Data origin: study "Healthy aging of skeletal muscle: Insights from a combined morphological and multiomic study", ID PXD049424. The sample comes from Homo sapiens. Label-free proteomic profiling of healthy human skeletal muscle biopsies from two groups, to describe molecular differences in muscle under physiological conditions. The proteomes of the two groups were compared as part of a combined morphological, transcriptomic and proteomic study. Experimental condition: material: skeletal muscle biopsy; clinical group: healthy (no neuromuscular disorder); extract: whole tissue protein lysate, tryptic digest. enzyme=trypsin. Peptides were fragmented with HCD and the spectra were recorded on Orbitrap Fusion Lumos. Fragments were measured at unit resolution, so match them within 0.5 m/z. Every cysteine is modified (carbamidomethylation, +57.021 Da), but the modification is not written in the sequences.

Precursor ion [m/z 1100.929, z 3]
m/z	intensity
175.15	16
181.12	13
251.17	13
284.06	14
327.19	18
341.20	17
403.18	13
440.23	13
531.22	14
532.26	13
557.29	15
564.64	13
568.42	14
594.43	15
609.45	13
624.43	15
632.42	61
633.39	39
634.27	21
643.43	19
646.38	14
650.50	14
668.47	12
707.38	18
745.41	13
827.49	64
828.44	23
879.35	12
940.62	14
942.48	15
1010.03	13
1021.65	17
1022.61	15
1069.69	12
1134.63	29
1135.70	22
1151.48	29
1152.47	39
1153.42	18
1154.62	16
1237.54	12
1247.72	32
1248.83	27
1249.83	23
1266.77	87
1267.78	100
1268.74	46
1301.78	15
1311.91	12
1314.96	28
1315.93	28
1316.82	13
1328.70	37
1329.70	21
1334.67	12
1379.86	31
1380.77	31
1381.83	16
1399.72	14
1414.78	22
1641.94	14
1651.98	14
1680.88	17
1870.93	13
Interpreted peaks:
m/z 175.15: y1 +R
m/z 643.43: y5
m/z 827.49: y7 +PS
m/z 940.62: y8 +L
m/z 1069.69: y9 +Q[Deamidated]
m/z 1267.78: y11 +PT
m/z 1380.77: y12 +L
m/z 1651.98: y15 +DGV
m/z 251.17: b2 +HL
m/z 594.43: b5 +TEI
m/z 707.38: b6 +L
m/z 1021.65: b9 +GEQ
m/z 1134.63: b10 +L
m/z 1247.72: b11 +L
m/z 624.43: b11(2+)
m/z 1334.67: b12 +S
m/z 1237.54: b23(2+)
m/z 828.44: y7 isotope
m/z 1135.70: b10 isotope
m/z 1248.83: b11 isotope
m/z 1268.74: y11 isotope
m/z 1381.83: y12 isotope
First choice: HLTEILGEQLLSTTLDGVLPTQ[Deamidated]LPSPEELR
Estimated probability: 0.60
Not ruled out: HLTEILGEQLLSTTLDGVLPTQLPSPEELR with an M+1 precursor, probability 0.35
From protein: 1-phosphatidylinositol 4,5-bisphosphate phosphodiesterase delta-4 (PLCD4, Q9BRC7)
Residues: 398-427
Neutral mass: 3299.765 Da